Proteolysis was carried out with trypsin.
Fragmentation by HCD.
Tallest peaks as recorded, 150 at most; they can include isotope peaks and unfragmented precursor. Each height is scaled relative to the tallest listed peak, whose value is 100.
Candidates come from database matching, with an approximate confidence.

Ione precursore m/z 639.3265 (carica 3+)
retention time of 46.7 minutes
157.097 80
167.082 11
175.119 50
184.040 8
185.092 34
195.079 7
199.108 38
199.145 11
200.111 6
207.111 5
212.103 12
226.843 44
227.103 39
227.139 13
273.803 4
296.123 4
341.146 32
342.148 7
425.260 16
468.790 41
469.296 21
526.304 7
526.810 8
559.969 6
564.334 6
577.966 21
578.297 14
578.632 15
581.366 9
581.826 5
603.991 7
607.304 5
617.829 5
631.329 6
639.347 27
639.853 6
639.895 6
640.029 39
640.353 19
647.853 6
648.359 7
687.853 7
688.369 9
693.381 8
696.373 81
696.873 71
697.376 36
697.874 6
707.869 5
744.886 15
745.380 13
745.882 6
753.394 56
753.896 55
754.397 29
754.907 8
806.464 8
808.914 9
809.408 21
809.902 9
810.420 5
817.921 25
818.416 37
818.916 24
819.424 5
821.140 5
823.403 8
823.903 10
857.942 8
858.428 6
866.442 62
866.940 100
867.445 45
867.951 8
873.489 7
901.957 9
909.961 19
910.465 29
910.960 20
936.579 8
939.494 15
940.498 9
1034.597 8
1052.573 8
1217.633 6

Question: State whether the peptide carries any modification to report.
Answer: No, nothing to report.

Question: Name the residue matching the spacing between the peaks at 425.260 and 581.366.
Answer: Observed 156.106, residue mass 156.101, matched to arginine (R).

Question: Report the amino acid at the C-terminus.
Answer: It is arginine (R).

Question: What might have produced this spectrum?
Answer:
1. PSPENPNEDILERHIR [0.99]

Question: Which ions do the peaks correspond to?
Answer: 157.097 (a2), 167.082 (b2-H2O), 175.119 (y1), 185.092 (b2), 199.108 (int. PE-CO), 200.111 (int. PE-CO isotope), 212.103 (int. NP), 227.103 (int. PE), 341.146 (int. PEN), 342.148 (int. PEN isotope), 425.260 (y3), 468.790 (y7++), 469.296 (y7++ isotope), 526.304 (y8++), 526.810 (y8++ isotope), 564.334 (y4-NH3), 577.966 (y14+++), 578.297 (y14+++ isotope), 578.632 (y14+++ 2nd isotope), 581.366 (y4), 581.826 (y9-H2O++), 647.853 (y10++), 648.359 (y10++ isotope), 687.853 (y11-NH3++), 693.381 (y5-NH3), 696.373 (y11++), 696.873 (y11++ isotope), 697.376 (y11++ 2nd isotope), 697.874 (y11++ 3rd isotope), 744.886 (y12-NH3++), 753.394 (y12++), 753.896 (y12++ isotope), 754.397 (y12++ 2nd isotope), 806.464 (y6-NH3), 808.914 (y13-H2O++), 809.408 (y13-NH3++), 817.921 (y13++), 818.416 (y13++ isotope), 818.916 (y13++ 2nd isotope), 819.424 (y13++ 3rd isotope), 857.942 (y14-NH3++), 866.442 (y14++), 866.940 (y14++ isotope), 867.445 (y14++ 2nd isotope), 867.951 (y14++ 3rd isotope), 909.961 (y15++), 910.465 (y15++ isotope), 910.960 (y15++ 2nd isotope), 936.579 (y7)